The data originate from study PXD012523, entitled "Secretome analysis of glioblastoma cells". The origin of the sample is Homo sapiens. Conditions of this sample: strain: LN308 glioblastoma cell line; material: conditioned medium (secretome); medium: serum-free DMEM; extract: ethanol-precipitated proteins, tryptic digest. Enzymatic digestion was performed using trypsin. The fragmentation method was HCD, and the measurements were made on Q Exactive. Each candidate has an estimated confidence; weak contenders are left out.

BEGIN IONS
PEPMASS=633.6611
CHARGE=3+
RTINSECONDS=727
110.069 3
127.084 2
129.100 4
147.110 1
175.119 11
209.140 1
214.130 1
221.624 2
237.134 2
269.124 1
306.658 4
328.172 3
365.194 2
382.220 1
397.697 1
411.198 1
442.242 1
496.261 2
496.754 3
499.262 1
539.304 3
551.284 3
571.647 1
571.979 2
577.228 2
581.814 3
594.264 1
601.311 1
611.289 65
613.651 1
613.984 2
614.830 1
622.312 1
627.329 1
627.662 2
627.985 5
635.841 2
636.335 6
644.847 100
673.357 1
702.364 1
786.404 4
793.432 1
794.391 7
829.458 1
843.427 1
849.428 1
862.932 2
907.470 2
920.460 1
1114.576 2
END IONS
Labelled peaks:
110.069 immonium H
175.119 y1
214.130 b1
328.172 b2
382.220 internal PQR
397.697 y7 2+
496.261 b4
496.754 b8 2+
594.264 b5-NH3
611.289 b5
627.662 precursor-H2O 3+
627.985 precursor-NH3 3+
635.841 y11-H2O 2+
636.335 b11-H2O 2+
644.847 y11 2+
702.364 b12 2+
786.404 y14 2+
794.391 y7
843.427 y15 2+
862.932 b15 2+
907.470 y8
Ranking:
1. (cam)-RNPADPQRIPSNPSHR	85%
2. something unlisted	15%
Formula: C78H127N31O25 | Explained intensity: 81% | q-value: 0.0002 | Taxon: Homo sapiens